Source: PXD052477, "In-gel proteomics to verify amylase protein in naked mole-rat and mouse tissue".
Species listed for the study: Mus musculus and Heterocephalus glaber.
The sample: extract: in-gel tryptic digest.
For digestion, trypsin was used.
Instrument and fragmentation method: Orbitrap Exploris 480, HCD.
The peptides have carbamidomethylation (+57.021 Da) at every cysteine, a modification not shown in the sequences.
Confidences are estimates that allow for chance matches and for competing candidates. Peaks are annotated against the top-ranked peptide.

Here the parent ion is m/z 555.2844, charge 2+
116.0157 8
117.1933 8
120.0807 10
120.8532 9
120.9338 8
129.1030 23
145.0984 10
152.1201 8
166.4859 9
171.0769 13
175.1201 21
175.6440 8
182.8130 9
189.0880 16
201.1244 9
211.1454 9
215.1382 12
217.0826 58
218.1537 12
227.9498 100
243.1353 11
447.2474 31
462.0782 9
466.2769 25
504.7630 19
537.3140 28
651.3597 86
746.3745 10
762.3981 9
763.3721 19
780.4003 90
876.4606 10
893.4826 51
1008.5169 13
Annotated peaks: y1 +R 175.1201; y3 +YK 466.2769; y4 +A 537.3140; y5 +N 651.3597; y6 +E 780.4003; y7 +L 893.4826; y7(2+) 447.2474; y8 +D 1008.5169; y8(2+) 504.7630; b2 +TD 217.0826; y6-18 762.3981; y6-17 763.3721; y7-17 876.4606; a2 189.0880; int. LE-28 215.1382; int. LE 243.1353
Candidate sequences:
1. TDLENAYKR (99%)
Elemental formula: C47H76N14O17
Calculated monoisotopic mass: 1108.5513 Da
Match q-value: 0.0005
Protein: Beta-hexosaminidase subunit beta (Hexb, P20060)
Residues: 499-507
Organism: Mus musculus
Precursor neutral mass: 1108.554 Da
Peptide ends: one end was not made by the enzyme
Stretches of unproven order: Y7-K8